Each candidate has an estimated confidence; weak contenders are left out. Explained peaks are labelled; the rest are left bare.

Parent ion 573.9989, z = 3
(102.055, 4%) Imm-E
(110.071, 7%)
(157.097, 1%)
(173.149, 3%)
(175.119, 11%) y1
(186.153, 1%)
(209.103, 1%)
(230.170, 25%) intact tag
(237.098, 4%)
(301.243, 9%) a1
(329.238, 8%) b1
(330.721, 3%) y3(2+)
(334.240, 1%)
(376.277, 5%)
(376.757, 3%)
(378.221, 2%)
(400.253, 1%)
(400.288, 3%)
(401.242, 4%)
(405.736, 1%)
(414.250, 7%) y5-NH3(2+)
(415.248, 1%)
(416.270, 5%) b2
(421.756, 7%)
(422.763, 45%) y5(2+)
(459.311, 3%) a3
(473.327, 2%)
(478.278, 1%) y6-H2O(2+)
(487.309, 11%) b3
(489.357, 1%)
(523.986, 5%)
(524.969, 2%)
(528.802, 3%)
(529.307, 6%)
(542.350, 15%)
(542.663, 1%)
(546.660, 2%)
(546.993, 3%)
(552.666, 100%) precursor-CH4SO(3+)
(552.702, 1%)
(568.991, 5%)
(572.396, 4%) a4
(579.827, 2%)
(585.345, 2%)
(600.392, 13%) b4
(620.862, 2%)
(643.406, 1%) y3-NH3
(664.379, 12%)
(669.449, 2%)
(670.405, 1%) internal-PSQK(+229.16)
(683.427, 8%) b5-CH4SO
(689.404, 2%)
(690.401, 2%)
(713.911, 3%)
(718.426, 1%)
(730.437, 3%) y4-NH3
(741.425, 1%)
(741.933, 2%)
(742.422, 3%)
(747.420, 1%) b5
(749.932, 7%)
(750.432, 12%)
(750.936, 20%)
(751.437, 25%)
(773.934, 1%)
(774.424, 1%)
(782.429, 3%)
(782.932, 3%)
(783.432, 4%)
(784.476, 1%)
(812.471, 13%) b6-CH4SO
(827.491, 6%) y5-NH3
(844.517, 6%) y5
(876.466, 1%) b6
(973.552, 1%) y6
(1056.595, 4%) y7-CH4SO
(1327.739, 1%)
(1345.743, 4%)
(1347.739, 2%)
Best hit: (+229.16)-VSALM(+15.99)EPSQK(+229.16)R
ID confidence: almost certain, 99%
PTMs: a TMT 6/10/11-plex tag on the N-terminus, oxidation on M5 and a TMT 6/10/11-plex tag on K10; Error: -0.4 ppm; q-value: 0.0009; Stretches of unproven order: P7-S8, Q9-K10

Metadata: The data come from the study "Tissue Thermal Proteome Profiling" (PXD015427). Species of origin: Rattus norvegicus. enzyme=trypsin. Acquisition: HCD on Q Exactive.